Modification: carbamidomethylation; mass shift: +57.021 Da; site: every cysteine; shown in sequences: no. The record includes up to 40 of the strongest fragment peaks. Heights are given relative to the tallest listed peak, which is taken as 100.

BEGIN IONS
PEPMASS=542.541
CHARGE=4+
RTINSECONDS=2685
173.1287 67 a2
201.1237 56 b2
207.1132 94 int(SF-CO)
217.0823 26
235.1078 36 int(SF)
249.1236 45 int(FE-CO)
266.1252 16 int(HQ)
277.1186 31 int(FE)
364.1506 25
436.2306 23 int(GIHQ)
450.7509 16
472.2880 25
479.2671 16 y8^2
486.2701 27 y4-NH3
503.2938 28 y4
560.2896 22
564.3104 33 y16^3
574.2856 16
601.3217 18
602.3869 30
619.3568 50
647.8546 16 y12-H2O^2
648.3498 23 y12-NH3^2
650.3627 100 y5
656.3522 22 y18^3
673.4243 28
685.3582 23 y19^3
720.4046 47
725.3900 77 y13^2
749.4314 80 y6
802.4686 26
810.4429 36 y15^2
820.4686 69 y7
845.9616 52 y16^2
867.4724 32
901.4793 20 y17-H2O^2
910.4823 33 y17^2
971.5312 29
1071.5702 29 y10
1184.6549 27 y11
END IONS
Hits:
* LSFEAGIHQLGGHAVFLNTR, 0.99
Molecular formula: C98H151N29O27
Monoisotopic mass: 2166.1334 Da
Matched intensity: 73%
Backbone bonds with an ion: 13 of 19
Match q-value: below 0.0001
Protein match: Ornithine carbamoyltransferase (argF, Q0K783)
Protein's organism: Cupriavidus necator
Precursor neutral mass: 2166.135 Da
Probable second peptide in the scan: TDFTFTVPR/2 at m/z 542.28, with b2 217.08, b3 364.15, y4 472.29, y5 619.36, y6 720.40, y7 867.47

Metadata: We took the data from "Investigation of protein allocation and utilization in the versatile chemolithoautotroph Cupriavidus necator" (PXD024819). The sample was sourced from Cupriavidus necator H16. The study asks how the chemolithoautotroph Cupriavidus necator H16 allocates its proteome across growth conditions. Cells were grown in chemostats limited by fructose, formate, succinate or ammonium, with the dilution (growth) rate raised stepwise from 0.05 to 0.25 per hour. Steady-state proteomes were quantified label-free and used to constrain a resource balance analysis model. Experimental condition: strain: H16 (DSM 428); genome: GCA_000009285.2; material: whole cells; setting: chemostat steady state; medium: minimal medium, ammonium limitation (fructose carbon source); dilution rate: 0.25 per hour. Cleavage enzyme: trypsin. Tandem mass spectra were obtained on Q Exactive HF by means of HCD fragmentation.